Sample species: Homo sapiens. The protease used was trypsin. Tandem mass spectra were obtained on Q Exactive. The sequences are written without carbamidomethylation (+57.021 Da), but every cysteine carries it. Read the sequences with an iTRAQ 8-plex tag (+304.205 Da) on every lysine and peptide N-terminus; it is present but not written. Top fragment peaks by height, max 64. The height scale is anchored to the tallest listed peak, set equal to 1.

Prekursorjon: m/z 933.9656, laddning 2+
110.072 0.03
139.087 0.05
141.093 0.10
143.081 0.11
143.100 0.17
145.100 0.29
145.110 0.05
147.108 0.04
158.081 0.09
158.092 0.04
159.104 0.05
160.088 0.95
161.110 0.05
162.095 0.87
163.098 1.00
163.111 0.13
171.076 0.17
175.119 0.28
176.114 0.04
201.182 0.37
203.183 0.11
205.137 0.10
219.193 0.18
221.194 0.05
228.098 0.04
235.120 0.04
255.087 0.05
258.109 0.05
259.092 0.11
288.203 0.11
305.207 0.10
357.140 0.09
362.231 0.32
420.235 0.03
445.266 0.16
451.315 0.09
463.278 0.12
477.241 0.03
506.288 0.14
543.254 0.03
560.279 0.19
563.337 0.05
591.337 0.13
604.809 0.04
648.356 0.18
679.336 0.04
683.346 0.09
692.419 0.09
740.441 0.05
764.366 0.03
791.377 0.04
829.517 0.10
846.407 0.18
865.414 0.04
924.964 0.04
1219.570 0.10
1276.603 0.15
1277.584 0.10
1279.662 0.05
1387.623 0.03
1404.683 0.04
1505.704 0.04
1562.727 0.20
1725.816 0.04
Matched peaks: 175.12 (y1 +R) | 560.28 (y6) | 764.37 (y8 +GF) | 865.41 (y9 +T) | 1219.57 (y13) | 1276.60 (y14 +G) | 1505.70 (y16 +TQ) | 362.23 (b1 +G) | 463.28 (b2 +T) | 591.34 (b3 +Q) | 648.36 (b4 +G) | 158.09 (y1-NH3) | 543.25 (y6-NH3) | 1387.62 (y15-NH3) | 445.27 (b2-H2O) | 563.34 (a3) | 924.96 (parent-H2O^2) | 258.11 (P(+15.99)GS internal)
Best candidate: GTQGP(+15.99)P(+15.99)GATGFP(+15.99)GSAGR
Estimated confidence: moderate, 70%
Other candidates: another sequence or form (very low, 30%)